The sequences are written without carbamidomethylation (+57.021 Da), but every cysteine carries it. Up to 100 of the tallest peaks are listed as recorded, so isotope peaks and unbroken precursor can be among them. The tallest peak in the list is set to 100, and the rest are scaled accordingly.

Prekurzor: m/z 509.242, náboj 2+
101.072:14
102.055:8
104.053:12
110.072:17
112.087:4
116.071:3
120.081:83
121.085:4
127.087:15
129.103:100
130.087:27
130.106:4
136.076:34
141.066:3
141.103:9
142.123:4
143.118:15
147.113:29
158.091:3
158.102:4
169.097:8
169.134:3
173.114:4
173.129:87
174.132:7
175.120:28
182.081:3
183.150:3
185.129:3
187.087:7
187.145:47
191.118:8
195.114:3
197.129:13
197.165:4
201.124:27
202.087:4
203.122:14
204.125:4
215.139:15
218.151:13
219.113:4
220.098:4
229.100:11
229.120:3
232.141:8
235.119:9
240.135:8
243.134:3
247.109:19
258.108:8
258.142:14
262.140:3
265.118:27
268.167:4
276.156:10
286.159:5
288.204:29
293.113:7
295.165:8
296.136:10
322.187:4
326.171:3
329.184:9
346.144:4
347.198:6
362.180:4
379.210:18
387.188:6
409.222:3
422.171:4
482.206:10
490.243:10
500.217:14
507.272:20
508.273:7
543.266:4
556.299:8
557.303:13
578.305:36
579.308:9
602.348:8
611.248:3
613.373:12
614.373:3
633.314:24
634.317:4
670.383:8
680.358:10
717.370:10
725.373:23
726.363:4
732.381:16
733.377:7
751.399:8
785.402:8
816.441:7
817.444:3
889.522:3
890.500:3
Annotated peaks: 175.12 is y1; 232.14 is y2; 379.21 is y3; 507.27 is y4; 578.31 is y5; 725.37 is y6; 293.11 is b2; 158.09 is y1-NH3; 362.18 is y3-NH3; 490.24 is y4-NH3; 422.17 is b3-H2O; 102.06 is a1; 265.12 is a2; 101.07 is imm(Q); 112.09 is imm(R-NH3); 120.08 is imm(F); 136.08 is imm(Y); 121.09 is imm(F) 13C; 508.27 is y4 13C; 579.31 is y5 13C
Rank 1: EYFAQFGR
Estimated probability: 0.99
Modified residues: none | Theoretical neutral mass: 1016.4716 Da | Intensity explained: 28% | Bond coverage: 6 of 7 | Protein match: Heterogeneous nuclear ribonucleoprotein HRP1 (NCU17030, V5ILZ5) | Taxon: Neurospora crassa | Order taken from the database: E1-Y2

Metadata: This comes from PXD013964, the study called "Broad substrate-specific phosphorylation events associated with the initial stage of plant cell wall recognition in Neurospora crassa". Material from Neurospora crassa was analysed. Sample conditions: strain: FGSC 2489; genotype: wild type; medium: Vogel's salts, pre-grown on 2% sucrose; treatment: D-xylose; dose: 2 mM; time: 2 minute. Protease: trypsin. Spectra from Q Exactive.